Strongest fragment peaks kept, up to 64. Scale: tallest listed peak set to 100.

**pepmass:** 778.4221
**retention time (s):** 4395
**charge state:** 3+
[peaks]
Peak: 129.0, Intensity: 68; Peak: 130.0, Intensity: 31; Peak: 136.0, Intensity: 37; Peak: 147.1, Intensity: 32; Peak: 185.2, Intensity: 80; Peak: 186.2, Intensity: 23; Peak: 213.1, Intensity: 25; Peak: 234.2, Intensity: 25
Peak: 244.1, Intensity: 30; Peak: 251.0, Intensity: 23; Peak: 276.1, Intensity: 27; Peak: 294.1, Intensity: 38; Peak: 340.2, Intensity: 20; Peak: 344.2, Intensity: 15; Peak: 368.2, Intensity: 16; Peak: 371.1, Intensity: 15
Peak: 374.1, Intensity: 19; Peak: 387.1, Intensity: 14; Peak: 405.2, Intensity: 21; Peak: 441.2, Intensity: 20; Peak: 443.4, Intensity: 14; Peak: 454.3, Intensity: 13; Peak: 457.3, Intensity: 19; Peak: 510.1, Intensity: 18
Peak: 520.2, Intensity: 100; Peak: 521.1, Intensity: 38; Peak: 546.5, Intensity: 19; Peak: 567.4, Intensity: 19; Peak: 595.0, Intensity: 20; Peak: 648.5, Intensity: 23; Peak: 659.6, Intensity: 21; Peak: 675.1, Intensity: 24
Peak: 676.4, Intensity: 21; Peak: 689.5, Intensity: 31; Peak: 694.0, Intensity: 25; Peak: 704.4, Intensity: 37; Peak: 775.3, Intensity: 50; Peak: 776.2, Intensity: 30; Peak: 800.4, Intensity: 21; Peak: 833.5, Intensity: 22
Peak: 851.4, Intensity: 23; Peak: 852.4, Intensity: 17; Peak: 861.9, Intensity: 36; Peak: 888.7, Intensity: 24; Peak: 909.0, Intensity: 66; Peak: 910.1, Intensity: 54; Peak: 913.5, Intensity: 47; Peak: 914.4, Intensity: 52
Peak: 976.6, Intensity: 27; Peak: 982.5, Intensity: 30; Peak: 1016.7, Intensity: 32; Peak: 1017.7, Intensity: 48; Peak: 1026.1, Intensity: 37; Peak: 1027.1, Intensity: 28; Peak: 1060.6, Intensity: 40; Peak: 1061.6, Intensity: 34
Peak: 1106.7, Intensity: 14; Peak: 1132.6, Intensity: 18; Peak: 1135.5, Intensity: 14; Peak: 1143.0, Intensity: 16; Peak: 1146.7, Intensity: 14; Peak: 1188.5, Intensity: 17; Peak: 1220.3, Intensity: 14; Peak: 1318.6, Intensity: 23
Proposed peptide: VISSRQEIFQEQLAAIPEFK, 99%
Molecular formula: C106H169N27O32
Calculated mass: 2332.2427 Da
Backbone bonds with an ion: 14 of 19
Observed mass: 2332.244 Da
Order not fixed by the main ion series: V1-I2, R5-E7, Q12-L13, P17-E18
Peak labels: [(520.2, "y4+"), (185.2, "a2+"), (129.0, "y1-H2O+"), (775.3, "y7+"), (1017.7, "y17++"), (913.5, "b8+"), (1060.6, "b9+"), (294.1, "y2+"), (521.1, "y4+ M+1"), (704.4, "y6+"), (1061.6, "b9+ M+1"), (1016.7, "y9+"), (147.1, "y1+"), (776.2, "y7+ M+1"), (276.1, "y2-H2O+"), (213.1, "b2+"), (851.4, "b15++"), (659.6, "b11++"), (800.4, "b7+"), (405.2, "y3-H2O+"), (595.0, "b10++"), (457.3, "b8++"), (1188.5, "b10+"), (387.1, "b4+")]

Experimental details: Derived from Xenopus laevis. Recorded for this sample: material: egg extract; extract: biotinylated H3.3 N-terminal tail peptide pull-down, streptavidin beads. The digesting enzyme was trypsin. Data were collected with HCD fragmentation on Orbitrap Fusion. Fragments were measured at unit resolution, so match them within 0.5 m/z.